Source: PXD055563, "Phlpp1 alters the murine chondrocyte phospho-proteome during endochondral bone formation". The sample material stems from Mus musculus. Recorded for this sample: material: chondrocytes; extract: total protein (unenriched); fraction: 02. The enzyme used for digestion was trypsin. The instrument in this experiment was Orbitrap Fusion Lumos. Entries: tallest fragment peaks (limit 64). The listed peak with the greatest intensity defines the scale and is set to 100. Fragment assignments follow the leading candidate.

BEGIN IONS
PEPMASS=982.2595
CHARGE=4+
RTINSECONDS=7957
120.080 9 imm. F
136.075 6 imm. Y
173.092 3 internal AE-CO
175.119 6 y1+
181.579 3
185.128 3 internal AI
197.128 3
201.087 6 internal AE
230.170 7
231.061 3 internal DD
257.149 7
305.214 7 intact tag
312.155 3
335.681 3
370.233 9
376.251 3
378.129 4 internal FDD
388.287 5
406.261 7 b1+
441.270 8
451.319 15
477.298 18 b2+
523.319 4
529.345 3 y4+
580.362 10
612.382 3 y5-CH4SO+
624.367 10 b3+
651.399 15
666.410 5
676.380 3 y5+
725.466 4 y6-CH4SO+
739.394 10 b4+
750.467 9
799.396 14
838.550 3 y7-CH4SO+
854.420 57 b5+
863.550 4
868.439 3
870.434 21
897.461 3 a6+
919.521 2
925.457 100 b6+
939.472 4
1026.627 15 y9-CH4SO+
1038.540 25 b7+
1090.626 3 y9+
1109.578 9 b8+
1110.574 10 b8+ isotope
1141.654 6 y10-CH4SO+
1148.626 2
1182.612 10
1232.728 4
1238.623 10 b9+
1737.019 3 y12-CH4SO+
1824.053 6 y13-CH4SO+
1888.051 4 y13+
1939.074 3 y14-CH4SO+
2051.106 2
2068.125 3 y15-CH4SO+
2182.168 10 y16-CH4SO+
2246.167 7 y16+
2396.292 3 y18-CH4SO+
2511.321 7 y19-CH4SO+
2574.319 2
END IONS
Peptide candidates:
1. [TMTpro]-TAFDDAIAELDTLNEDSYK[TMTpro]DSTLIM[Oxidation]QLLR [0.99]
Theoretical neutral mass: 3925.0164 Da | Share of listed intensity explained: 69% | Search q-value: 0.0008 | From protein: 14-3-3 protein gamma (Ywhag, P61982) | Location: 199-227